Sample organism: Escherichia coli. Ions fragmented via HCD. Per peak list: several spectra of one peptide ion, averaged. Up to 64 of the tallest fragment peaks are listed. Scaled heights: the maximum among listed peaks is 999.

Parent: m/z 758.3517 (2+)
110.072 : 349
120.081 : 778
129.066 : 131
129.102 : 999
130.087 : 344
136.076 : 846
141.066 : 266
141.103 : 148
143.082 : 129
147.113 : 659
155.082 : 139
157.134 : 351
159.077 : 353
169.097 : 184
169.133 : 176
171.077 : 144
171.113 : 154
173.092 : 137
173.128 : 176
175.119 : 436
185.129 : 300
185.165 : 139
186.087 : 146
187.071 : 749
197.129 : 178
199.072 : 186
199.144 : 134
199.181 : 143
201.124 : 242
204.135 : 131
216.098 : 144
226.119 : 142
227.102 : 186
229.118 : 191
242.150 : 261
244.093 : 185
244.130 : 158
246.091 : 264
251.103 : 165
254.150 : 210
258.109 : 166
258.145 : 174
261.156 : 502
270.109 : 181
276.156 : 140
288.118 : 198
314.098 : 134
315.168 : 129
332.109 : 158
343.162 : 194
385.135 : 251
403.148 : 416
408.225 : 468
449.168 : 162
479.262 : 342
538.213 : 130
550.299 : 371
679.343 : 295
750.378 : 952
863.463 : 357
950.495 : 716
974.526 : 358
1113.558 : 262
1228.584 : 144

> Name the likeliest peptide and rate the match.
ADTDYSIAEAAFNK (prob. 0.99)

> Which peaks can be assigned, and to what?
[(120.08, "imm F"), (129.10, "y1-H2O+"), (130.09, "y1-NH3+"), (136.08, "imm Y"), (143.08, "internal AA"), (147.11, "y1+"), (157.13, "internal IA-CO"), (159.08, "a2+"), (173.13, "internal SI-CO"), (185.13, "internal IA"), (187.07, "b2+"), (201.12, "internal SI"), (244.13, "y2-NH3+"), (251.10, "internal YS"), (261.16, "y2+"), (270.11, "b3-H2O+"), (288.12, "b3+"), (314.10, "internal DTD-H2O"), (332.11, "internal DTD"), (343.16, "internal AEAA"), (385.14, "b4-H2O+"), (403.15, "b4+"), (408.23, "y3+"), (479.26, "y4+"), (550.30, "y5+"), (679.34, "y6+"), (750.38, "y7+"), (863.46, "y8+"), (950.50, "y9+"), (1113.56, "y10+"), (1228.58, "y11+")]

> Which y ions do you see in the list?
y1, y2, y3, y4, y5, y6, y7, y8, y9, y10 and y11.

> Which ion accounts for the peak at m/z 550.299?
m/z 550.299 represents y5+, namely the last 5 residues (AAFNK), charge 1+.

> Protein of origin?
Maltose/maltodextrin-binding periplasmic protein (malE, P0AEX9), residues 232 to 245.